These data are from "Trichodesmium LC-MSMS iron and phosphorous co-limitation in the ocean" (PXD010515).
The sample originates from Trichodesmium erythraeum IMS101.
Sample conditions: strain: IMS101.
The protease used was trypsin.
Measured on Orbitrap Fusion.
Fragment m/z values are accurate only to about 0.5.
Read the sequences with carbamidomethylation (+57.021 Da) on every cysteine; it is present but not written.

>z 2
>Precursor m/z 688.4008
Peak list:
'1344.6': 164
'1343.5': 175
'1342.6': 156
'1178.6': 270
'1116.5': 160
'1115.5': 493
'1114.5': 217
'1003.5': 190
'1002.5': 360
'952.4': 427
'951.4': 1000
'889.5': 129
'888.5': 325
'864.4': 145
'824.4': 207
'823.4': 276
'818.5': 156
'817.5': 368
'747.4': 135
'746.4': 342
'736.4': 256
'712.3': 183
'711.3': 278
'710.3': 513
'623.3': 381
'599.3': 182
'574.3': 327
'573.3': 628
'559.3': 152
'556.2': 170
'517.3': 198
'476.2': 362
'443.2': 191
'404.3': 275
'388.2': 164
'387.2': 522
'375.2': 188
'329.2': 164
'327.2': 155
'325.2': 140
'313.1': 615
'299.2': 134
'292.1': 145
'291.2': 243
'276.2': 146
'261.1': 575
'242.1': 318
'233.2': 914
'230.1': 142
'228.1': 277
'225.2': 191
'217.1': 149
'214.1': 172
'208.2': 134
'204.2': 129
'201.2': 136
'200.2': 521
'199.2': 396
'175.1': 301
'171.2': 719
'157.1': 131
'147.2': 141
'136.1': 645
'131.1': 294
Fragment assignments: {"y1 +K": 147.2, "y2 +G": 204.2, "y3 +S": 291.2, "y4 +L": 404.3, "y5 +I": 517.3, "y7 +TQ": 746.4, "y8 +A": 817.5, "y9 +A": 888.5, "y10 +N": 1002.5, "y11 +L": 1115.5, "b2 +IF": 261.1, "b5 +LNA": 559.3, "y4-NH3": 387.2, "a2": 233.2, "y4-NH3+i": 388.2, "y7+i": 747.4, "y8+i": 818.5, "y9+i": 889.5, "y10+i": 1003.5, "y11+i": 1116.5}
Call: IFLNAATQILSGK - 99%
Elemental formula: C63H106N16O18; Calculated monoisotopic mass: 1374.7871 Da; Mass error: -0.0 ppm; Matched intensity: 32%; Species: Trichodesmium erythraeum